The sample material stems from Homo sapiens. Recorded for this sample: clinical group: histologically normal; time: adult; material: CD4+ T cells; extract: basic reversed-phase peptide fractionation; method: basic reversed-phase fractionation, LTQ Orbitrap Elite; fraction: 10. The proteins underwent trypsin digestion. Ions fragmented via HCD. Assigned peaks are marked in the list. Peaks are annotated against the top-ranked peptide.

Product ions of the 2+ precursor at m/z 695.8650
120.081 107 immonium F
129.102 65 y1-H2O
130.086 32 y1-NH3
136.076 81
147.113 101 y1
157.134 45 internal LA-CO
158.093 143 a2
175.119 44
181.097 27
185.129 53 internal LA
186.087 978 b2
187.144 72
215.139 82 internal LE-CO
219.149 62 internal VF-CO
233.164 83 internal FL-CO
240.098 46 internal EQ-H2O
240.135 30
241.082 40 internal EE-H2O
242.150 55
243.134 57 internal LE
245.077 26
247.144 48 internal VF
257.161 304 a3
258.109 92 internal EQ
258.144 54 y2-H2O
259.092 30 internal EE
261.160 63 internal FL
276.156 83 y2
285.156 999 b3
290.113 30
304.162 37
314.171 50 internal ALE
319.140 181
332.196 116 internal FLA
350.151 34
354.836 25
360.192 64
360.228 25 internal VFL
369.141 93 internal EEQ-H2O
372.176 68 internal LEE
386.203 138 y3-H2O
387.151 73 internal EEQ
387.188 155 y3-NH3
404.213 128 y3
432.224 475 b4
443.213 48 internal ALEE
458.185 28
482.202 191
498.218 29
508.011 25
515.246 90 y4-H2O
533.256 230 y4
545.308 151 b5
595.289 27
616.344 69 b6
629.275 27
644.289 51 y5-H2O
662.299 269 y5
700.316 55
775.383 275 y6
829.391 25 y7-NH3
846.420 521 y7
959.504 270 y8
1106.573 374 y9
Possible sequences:
* [+43.0058]-AAVFLALEEQEK (99%)
Modifications: carbamylation on the N-terminus
Chemical formula: C62H99N15O21
Intensity explained: 87%
Bond coverage: 10 of 11
Source protein: Centrosomal protein 43 (CEP43, O95684)
Location: 39-50
Measured neutral mass: 1389.715 Da